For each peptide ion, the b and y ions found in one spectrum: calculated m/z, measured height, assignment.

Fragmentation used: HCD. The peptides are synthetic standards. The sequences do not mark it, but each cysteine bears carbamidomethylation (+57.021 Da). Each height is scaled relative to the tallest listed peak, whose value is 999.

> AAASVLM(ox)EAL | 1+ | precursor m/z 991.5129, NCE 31
peak_mz=132.102; abundance=96; assignment=y_1
peak_mz=143.081; abundance=192; assignment=b_2
peak_mz=203.139; abundance=77; assignment=y_2
peak_mz=214.119; abundance=327; assignment=b_3
peak_mz=301.151; abundance=884; assignment=b_4
peak_mz=332.182; abundance=154; assignment=y_3
peak_mz=400.219; abundance=999; assignment=b_5
peak_mz=479.217; abundance=922; assignment=y_4
peak_mz=513.303; abundance=615; assignment=b_6
peak_mz=592.301; abundance=538; assignment=y_5
peak_mz=660.339; abundance=423; assignment=b_7
peak_mz=778.401; abundance=173; assignment=y_7
peak_mz=789.381; abundance=500; assignment=b_8
peak_mz=860.418; abundance=250; assignment=b_9

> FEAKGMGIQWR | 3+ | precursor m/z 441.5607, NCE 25
peak_mz=175.119; abundance=70; assignment=y_1
peak_mz=245.132; abundance=60; assignment=y_3++
peak_mz=277.118; abundance=270; assignment=b_2
peak_mz=301.674; abundance=30; assignment=y_4++
peak_mz=348.155; abundance=20; assignment=b_3
peak_mz=361.198; abundance=320; assignment=y_2
peak_mz=417.713; abundance=20; assignment=b_8++
peak_mz=488.263; abundance=210; assignment=y_8++
peak_mz=489.257; abundance=949; assignment=y_3
peak_mz=523.782; abundance=999; assignment=y_9++
peak_mz=533.272; abundance=20; assignment=b_5
peak_mz=588.303; abundance=589; assignment=y_10++
peak_mz=602.341; abundance=70; assignment=y_4
peak_mz=659.362; abundance=310; assignment=y_5
peak_mz=664.312; abundance=30; assignment=b_6
peak_mz=721.334; abundance=350; assignment=b_7
peak_mz=790.403; abundance=60; assignment=y_6
peak_mz=834.418; abundance=70; assignment=b_8
peak_mz=847.424; abundance=390; assignment=y_7

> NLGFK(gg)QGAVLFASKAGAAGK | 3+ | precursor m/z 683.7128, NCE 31
peak_mz=204.134; abundance=180; assignment=y_2
peak_mz=228.134; abundance=819; assignment=b_2
peak_mz=285.156; abundance=220; assignment=b_3
peak_mz=345.201; abundance=160; assignment=y_8++
peak_mz=380.719; abundance=160; assignment=y_9++
peak_mz=403.230; abundance=170; assignment=y_5
peak_mz=454.253; abundance=140; assignment=y_10++
peak_mz=474.267; abundance=220; assignment=y_6
peak_mz=515.277; abundance=200; assignment=b_9++
peak_mz=624.359; abundance=240; assignment=y_14++
peak_mz=688.388; abundance=240; assignment=y_15++
peak_mz=689.394; abundance=519; assignment=y_8
peak_mz=760.431; abundance=519; assignment=y_9
peak_mz=802.421; abundance=240; assignment=b_6
peak_mz=809.457; abundance=490; assignment=y_16++
peak_mz=907.500; abundance=999; assignment=y_10
peak_mz=911.502; abundance=949; assignment=y_18++
peak_mz=1020.584; abundance=729; assignment=y_11
peak_mz=1029.548; abundance=240; assignment=b_9
peak_mz=1119.652; abundance=240; assignment=y_12

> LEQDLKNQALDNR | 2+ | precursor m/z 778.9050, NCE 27
peak_mz=243.134; abundance=125; assignment=b_2
peak_mz=289.162; abundance=999; assignment=y_2
peak_mz=404.189; abundance=250; assignment=y_3
peak_mz=486.219; abundance=375; assignment=b_4
peak_mz=588.310; abundance=250; assignment=y_5
peak_mz=599.304; abundance=250; assignment=b_5
peak_mz=657.842; abundance=624; assignment=y_11++
peak_mz=716.369; abundance=125; assignment=y_6
peak_mz=722.363; abundance=250; assignment=y_12++
peak_mz=830.411; abundance=749; assignment=y_7
peak_mz=958.506; abundance=500; assignment=y_8
peak_mz=1071.591; abundance=250; assignment=y_9
peak_mz=1186.617; abundance=250; assignment=y_10
peak_mz=1268.648; abundance=375; assignment=b_11

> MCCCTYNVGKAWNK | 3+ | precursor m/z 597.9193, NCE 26
peak_mz=147.113; abundance=110; assignment=y_1
peak_mz=261.156; abundance=70; assignment=y_2
peak_mz=292.078; abundance=300; assignment=b_2
peak_mz=352.198; abundance=40; assignment=y_6++
peak_mz=401.732; abundance=40; assignment=y_7++
peak_mz=447.235; abundance=50; assignment=y_3
peak_mz=452.109; abundance=50; assignment=b_3
peak_mz=458.754; abundance=10; assignment=y_8++
peak_mz=518.272; abundance=120; assignment=y_4
peak_mz=540.285; abundance=60; assignment=y_9++
peak_mz=590.809; abundance=70; assignment=y_10++
peak_mz=646.367; abundance=20; assignment=y_5
peak_mz=670.824; abundance=230; assignment=y_11++
peak_mz=703.389; abundance=240; assignment=y_6
peak_mz=713.187; abundance=60; assignment=b_5
peak_mz=750.840; abundance=999; assignment=y_12++
peak_mz=802.457; abundance=60; assignment=y_7
peak_mz=830.855; abundance=579; assignment=y_13++
peak_mz=876.251; abundance=30; assignment=b_6
peak_mz=916.500; abundance=100; assignment=y_8
peak_mz=990.294; abundance=40; assignment=b_7
peak_mz=1079.563; abundance=40; assignment=y_9
peak_mz=1180.611; abundance=30; assignment=y_10

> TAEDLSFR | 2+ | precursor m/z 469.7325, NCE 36
peak_mz=173.092; abundance=659; assignment=b_2
peak_mz=175.119; abundance=310; assignment=y_1
peak_mz=302.135; abundance=30; assignment=b_3
peak_mz=322.187; abundance=140; assignment=y_2
peak_mz=409.219; abundance=410; assignment=y_3
peak_mz=417.162; abundance=20; assignment=b_4
peak_mz=522.303; abundance=999; assignment=y_4
peak_mz=637.330; abundance=669; assignment=y_5
peak_mz=766.373; abundance=899; assignment=y_6
peak_mz=837.410; abundance=230; assignment=y_7

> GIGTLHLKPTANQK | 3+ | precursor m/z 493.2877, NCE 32
peak_mz=147.113; abundance=80; assignment=y_1
peak_mz=171.113; abundance=140; assignment=b_2
peak_mz=228.134; abundance=10; assignment=b_3
peak_mz=275.171; abundance=30; assignment=y_2
peak_mz=329.680; abundance=60; assignment=y_6++
peak_mz=389.214; abundance=40; assignment=y_3
peak_mz=460.251; abundance=30; assignment=y_4
peak_mz=518.799; abundance=180; assignment=y_9++
peak_mz=561.299; abundance=30; assignment=y_5
peak_mz=575.341; abundance=90; assignment=y_10++
peak_mz=625.864; abundance=40; assignment=y_11++
peak_mz=654.375; abundance=999; assignment=y_12++
peak_mz=658.352; abundance=360; assignment=y_6
peak_mz=786.447; abundance=180; assignment=y_7
peak_mz=899.531; abundance=130; assignment=y_8
peak_mz=1036.590; abundance=40; assignment=y_9

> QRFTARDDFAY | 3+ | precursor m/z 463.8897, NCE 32
peak_mz=182.081; abundance=350; assignment=y_1
peak_mz=253.118; abundance=30; assignment=y_2
peak_mz=285.167; abundance=10; assignment=b_2
peak_mz=438.228; abundance=40; assignment=b_7++
peak_mz=495.741; abundance=999; assignment=b_8++
peak_mz=569.275; abundance=350; assignment=b_9++
peak_mz=604.794; abundance=240; assignment=b_10++

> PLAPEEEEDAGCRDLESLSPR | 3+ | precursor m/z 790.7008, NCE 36
peak_mz=175.119; abundance=190; assignment=y_1
peak_mz=211.144; abundance=689; assignment=b_2
peak_mz=272.172; abundance=60; assignment=y_2
peak_mz=282.181; abundance=170; assignment=b_3
peak_mz=359.204; abundance=50; assignment=y_3
peak_mz=559.320; abundance=150; assignment=y_5
peak_mz=680.836; abundance=579; assignment=y_12++
peak_mz=738.349; abundance=60; assignment=y_13++
peak_mz=801.446; abundance=140; assignment=y_7
peak_mz=802.870; abundance=180; assignment=y_14++
peak_mz=867.392; abundance=230; assignment=y_15++
peak_mz=931.913; abundance=280; assignment=y_16++
peak_mz=996.434; abundance=220; assignment=y_17++
peak_mz=1044.961; abundance=999; assignment=y_18++
peak_mz=1080.479; abundance=400; assignment=y_19++
peak_mz=1137.021; abundance=150; assignment=y_20++

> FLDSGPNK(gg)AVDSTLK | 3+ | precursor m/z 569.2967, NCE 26
peak_mz=147.113; abundance=40; assignment=y_1
peak_mz=260.197; abundance=20; assignment=y_2
peak_mz=261.160; abundance=240; assignment=b_2
peak_mz=361.245; abundance=10; assignment=y_3
peak_mz=376.187; abundance=70; assignment=b_3
peak_mz=448.277; abundance=80; assignment=y_4
peak_mz=463.219; abundance=20; assignment=b_4
peak_mz=487.241; abundance=30; assignment=b_8++
peak_mz=488.277; abundance=50; assignment=y_8++
peak_mz=520.240; abundance=20; assignment=b_5
peak_mz=522.759; abundance=30; assignment=b_9++
peak_mz=545.299; abundance=20; assignment=y_9++
peak_mz=563.304; abundance=190; assignment=y_5
peak_mz=593.825; abundance=170; assignment=y_10++
peak_mz=622.336; abundance=240; assignment=y_11++
peak_mz=662.372; abundance=190; assignment=y_6
peak_mz=665.852; abundance=210; assignment=y_12++
peak_mz=723.365; abundance=999; assignment=y_13++
peak_mz=731.336; abundance=20; assignment=b_7
peak_mz=733.409; abundance=200; assignment=y_7
peak_mz=779.907; abundance=230; assignment=y_14++
peak_mz=975.547; abundance=20; assignment=y_8
peak_mz=1044.511; abundance=10; assignment=b_9